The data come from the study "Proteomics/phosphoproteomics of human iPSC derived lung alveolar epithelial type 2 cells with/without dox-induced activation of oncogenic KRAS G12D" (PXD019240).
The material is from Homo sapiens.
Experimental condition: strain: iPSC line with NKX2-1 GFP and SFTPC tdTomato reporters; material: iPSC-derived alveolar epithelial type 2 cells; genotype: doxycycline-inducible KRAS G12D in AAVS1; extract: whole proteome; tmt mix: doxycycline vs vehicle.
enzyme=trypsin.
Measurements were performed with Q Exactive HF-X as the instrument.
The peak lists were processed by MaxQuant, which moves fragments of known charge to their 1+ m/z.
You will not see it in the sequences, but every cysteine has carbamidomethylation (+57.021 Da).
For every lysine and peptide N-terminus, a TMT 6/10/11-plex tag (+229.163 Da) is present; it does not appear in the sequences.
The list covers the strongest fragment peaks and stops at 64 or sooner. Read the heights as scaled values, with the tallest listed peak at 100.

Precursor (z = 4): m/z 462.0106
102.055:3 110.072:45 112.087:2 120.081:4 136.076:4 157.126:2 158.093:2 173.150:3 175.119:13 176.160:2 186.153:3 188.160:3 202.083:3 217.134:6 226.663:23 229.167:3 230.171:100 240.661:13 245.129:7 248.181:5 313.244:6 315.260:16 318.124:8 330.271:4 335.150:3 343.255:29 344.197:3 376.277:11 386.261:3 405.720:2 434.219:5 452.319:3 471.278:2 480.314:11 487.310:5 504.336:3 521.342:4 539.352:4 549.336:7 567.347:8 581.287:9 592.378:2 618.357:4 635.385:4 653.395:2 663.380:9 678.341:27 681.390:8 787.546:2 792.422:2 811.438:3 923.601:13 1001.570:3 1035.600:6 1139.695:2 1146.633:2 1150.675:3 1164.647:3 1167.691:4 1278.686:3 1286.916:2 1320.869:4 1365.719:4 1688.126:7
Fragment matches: 102.055 immonium E | 110.072 immonium H | 112.087 immonium R-NH3 | 120.081 immonium F | 158.093 y1-NH3 | 175.119 y1 | 202.083 internal-SN | 217.134 internal-PF-CO | 230.171 whole tag | 240.661 b2++ | 245.129 internal-PF | 315.260 a1 | 318.124 y2-NH3 | 335.150 y2 | 343.255 b1 | 344.197 internal-PFV | 405.720 b5++ | 434.219 y3 | 452.319 a2 | 471.278 b8+++ | 480.314 b2 | 487.310 internal-EK | 539.352 a3 | 549.336 b3-H2O | 567.347 b3 | 581.287 y4 | 653.395 a4 | 663.380 b4-H2O | 678.341 y5 | 681.390 b4 | 792.422 b5-H2O | 1035.600 y6 | 1139.695 a6 | 1146.633 y7-H2O | 1150.675 b6-NH3 | 1164.647 y7 | 1167.691 b6 | 1278.686 y8 | 1365.719 y9
Peptide call: IHSNEKPFVCR
Confidence: almost certain, 99%
Formula: C76[13C]8H135N21[15N]2O21S | Matched intensity: 76% | Bond coverage: 10 of 10 | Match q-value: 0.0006 | Residues the ladder does not order: none